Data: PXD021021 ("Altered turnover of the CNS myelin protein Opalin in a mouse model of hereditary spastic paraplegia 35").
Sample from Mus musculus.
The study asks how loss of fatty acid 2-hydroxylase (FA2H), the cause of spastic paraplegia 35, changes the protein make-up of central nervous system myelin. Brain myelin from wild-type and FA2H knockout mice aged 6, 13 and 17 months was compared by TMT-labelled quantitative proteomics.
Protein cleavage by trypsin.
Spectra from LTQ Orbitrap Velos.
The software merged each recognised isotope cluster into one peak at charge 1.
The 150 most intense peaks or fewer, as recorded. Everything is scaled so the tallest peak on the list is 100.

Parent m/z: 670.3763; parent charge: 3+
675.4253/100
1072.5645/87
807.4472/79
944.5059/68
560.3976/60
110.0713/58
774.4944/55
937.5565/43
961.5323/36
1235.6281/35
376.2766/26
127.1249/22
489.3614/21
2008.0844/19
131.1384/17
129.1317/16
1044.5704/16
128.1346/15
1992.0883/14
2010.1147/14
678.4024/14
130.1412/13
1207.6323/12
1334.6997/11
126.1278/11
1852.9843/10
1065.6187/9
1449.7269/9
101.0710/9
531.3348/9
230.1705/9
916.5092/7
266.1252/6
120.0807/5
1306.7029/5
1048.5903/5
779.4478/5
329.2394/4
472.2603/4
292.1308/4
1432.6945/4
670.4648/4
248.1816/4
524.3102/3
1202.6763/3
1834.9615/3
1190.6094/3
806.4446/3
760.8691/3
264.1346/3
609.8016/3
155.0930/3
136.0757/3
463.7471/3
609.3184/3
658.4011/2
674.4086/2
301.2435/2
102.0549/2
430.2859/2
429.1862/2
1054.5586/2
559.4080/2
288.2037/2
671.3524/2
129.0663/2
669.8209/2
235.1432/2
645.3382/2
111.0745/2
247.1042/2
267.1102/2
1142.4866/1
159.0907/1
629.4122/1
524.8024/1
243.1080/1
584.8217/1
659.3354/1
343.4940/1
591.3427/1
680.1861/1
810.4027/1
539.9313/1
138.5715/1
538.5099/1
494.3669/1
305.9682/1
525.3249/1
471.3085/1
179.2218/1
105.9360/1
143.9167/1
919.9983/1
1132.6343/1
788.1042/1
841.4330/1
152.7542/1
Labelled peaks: 376.2766 [y1+], 489.3614 [y2+], 560.3976 [y3+], 675.4253 [y4+], 774.4944 [y5+], 937.5565 [y6+], 1065.6187 [y7+], 1202.6763 [y8+], 329.2394 [b1+], 430.2859 [b2+], 531.3348 [b3+], 678.4024 [b4+], 807.4472 [b5+], 944.5059 [b6+], 1072.5645 [b7+], 1235.6281 [b8+], 1334.6997 [b9+], 1449.7269 [b10+], 658.4011 [y4-NH3+], 1048.5903 [y7-NH3+], 524.8024 [y7-NH3++], 463.7471 [b6-H2O++], 1054.5586 [b7-H2O+], 609.3184 [b8-H2O++], 609.8016 [b8-NH3++], 659.3354 [b9-NH3++], 1432.6945 [b10-NH3+], 301.2435 [a1+], 779.4478 [a5+], 916.5092 [a6+], 1044.5704 [a7+], 1207.6323 [a8+], 1306.7029 [a9+], 264.1346 [internal QY-CO], 266.1252 [internal HQ], 267.1102 [internal EH], 292.1308 [internal QY], 429.1862 [internal HQY], 101.0710 [imm(Q)], 102.0549 [imm(E)], 110.0713 [imm(H)], 120.0807 [imm(F)], 136.0757 [imm(Y)], 230.1705 [tag ion], 126.1278 [reporter ion], 127.1249 [reporter ion], 128.1346 [reporter ion], 129.1317 [reporter ion], 130.1412 [reporter ion], 131.1384 [reporter ion], 111.0745 [imm(H) iso1]
Likeliest peptide: [TMT6plex]-VTTFEHQYVN[Deamidated]AIK[TMT6plex] (99%)
Formula: C87[13C]8H147N19[15N]2O26 | Error: +1.8 ppm | Cleavages seen: 12 of 12 | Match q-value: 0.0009 | Neutral mass: 2008.107 Da